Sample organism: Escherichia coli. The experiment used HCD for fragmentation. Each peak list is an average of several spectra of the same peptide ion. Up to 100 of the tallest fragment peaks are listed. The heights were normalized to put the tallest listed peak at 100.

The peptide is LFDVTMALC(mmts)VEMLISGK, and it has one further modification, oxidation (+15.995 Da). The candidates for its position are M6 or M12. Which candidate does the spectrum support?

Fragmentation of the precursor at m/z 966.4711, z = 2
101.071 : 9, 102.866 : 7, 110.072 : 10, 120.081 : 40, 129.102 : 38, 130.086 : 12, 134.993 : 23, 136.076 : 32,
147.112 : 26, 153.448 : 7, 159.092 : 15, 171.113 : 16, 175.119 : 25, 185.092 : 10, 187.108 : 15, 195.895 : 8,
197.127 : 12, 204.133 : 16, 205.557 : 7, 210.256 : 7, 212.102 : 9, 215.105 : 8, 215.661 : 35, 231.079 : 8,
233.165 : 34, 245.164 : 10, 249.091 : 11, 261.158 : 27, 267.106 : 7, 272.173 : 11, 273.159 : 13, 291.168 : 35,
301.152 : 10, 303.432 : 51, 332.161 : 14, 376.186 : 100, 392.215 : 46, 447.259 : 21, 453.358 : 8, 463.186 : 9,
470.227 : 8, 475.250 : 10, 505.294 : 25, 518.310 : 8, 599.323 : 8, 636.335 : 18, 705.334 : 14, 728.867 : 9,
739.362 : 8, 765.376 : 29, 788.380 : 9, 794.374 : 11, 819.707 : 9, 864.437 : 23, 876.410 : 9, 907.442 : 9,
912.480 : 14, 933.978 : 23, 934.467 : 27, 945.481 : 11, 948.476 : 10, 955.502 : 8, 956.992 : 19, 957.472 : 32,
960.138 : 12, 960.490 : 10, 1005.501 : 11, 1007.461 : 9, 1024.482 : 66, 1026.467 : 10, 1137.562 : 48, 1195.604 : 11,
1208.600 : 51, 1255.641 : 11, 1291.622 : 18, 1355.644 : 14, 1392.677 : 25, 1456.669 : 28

M6 carries the modification: LFDVTM(ox)ALC(mmts)VEMLISGK. What is seen for b7 at 794.374 and b8 at 907.442 fits M6 and does not fit M12.

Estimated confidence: 99%
Peak identities: 147.112 = y1; 204.133 = y2; 291.168 = y3; 261.158 = b2; 376.186 = b3; 475.250 = b4; 794.374 = b7; 907.442 = b8; 129.102 = y1-H2O; 130.086 = y1-NH3; 187.108 = y2-NH3; 273.159 = y3-H2O; 1007.461 = y9-H2O; 705.334 = b6-H2O; 233.165 = a2; 447.259 = a4; 934.467 = precursor-CH4SO²⁺; 957.472 = precursor-H2O²⁺; 332.161 = int(M(ox)AL); 463.186 = int(DVTM(ox)); 120.081 = immonium F